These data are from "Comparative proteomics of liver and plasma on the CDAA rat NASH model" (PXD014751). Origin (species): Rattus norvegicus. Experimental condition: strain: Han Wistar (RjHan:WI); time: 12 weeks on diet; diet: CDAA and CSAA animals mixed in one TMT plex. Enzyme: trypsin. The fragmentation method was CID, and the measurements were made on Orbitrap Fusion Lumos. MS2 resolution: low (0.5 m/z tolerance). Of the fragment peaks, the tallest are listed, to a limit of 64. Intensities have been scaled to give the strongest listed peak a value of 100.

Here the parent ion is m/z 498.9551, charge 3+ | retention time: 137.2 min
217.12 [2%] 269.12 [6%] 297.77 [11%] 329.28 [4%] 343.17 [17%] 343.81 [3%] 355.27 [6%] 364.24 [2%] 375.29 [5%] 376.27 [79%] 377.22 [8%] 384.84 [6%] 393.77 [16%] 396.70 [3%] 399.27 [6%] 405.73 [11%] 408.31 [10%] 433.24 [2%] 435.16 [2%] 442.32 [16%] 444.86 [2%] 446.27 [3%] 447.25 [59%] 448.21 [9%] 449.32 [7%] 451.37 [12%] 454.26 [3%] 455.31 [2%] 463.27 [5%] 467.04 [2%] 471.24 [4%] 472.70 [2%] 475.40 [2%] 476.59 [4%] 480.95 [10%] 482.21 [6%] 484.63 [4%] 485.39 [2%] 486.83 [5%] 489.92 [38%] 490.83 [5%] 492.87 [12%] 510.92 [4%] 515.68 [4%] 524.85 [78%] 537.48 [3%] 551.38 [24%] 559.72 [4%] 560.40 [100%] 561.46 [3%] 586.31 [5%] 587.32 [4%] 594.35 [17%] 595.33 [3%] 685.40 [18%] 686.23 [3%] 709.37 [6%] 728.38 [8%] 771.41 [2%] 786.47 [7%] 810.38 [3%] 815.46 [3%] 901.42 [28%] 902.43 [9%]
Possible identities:
1. (tmt)-VQEVTDFAK(tmt): 0.99
PTMs: a TMT 6/10/11-plex tag on the N-terminus and a TMT 6/10/11-plex tag on K9
Calculated mass: 1493.8495 Da
Precursor error: -4.1 ppm
Share of listed intensity explained: 75%
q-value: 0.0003
Protein match: Albumin (Alb, P02770)
Taxon: Rattus norvegicus
Neutral mass: 1493.843 Da
Peptide ends: one end was not made by the enzyme
Assignments: 376.27 y_1, 447.25 y_2, 594.35 y_3, 297.77 y_3²⁺, 709.37 y_4, 355.27 y_4²⁺, 810.38 y_5, 405.73 y_5²⁺, 329.28 b_1, 586.31 b_3, 685.40 b_4, 343.17 b_4²⁺, 786.47 b_5, 393.77 b_5²⁺, 901.42 b_6, 451.37 b_6²⁺, 524.85 b_7²⁺, 560.40 b_8²⁺, 442.32 b_6-H2O²⁺, 551.38 b_8-H2O²⁺, 492.87 p-H2O³⁺, 377.22 y_1 M+1, 448.21 y_2 M+1, 595.33 y_3 M+1, 686.23 b_4 M+1, 902.43 b_6 M+1